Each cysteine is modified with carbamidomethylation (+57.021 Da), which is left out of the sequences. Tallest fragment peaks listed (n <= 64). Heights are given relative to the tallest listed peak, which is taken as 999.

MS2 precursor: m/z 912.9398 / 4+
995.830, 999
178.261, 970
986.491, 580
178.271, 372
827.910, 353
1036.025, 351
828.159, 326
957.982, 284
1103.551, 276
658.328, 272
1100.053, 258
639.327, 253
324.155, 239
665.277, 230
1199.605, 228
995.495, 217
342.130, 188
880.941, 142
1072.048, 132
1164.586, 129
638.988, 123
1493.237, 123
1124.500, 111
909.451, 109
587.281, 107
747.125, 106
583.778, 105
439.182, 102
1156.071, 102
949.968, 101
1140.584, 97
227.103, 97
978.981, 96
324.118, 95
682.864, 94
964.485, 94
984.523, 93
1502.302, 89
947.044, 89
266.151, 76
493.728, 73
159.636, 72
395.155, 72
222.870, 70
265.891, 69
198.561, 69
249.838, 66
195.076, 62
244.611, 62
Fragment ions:
984.52 → y9
880.94 → y15++
909.45 → y16++ +G
957.98 → y17++ +P
638.99 → y17+++
986.49 → y18++ +G
1036.03 → y19++ +V
1100.05 → y21++ +GA
1199.61 → y23++ +AQ
995.50 → y28+++
342.13 → b3 +DPE
439.18 → b4 +P
665.28 → b6 +PE
195.08 → b2-H2O
324.12 → b3-H2O
324.16 → int(PEP)
587.28 → int(PPTYQ)
639.33 → y17+++ isotope
Peptide: DPEPPEPPTYQAQGAVGPGPHEEQRPYPQGLPGR
ID confidence: high
Lower-ranked matches: -
Molecular formula: C161H238N46O52
Monoisotopic mass: 3647.7393 Da
Explained intensity: 39%
Cleavages seen: 11 of 33
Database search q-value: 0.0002
Neutral mass: 3647.730 Da

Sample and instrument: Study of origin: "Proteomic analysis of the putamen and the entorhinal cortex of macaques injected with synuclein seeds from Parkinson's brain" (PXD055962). Proteins were proteolysed with trypsin. Run on Orbitrap Fusion Lumos, fragmented with HCD.